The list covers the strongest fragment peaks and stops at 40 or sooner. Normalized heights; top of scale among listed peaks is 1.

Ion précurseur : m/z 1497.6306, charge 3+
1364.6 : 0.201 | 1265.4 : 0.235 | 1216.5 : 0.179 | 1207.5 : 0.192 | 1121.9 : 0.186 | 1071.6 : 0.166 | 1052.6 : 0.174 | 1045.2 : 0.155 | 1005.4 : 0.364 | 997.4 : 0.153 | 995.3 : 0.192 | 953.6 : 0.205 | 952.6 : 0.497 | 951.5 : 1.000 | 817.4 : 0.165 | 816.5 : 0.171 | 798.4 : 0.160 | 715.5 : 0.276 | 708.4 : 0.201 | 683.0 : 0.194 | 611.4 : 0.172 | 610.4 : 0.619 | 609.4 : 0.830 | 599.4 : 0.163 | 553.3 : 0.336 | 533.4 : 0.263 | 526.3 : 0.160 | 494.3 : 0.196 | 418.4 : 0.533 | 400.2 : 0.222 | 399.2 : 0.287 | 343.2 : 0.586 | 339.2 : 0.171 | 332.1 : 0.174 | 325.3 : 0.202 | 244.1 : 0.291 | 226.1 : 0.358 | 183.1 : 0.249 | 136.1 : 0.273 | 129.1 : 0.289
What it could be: unassigned
Observed mass: 4489.870 Da

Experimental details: This one is from Mus musculus. The mass spectrometer used for acquisition was Orbitrap Fusion Lumos. Expect fragment mass errors of up to 0.5 m/z.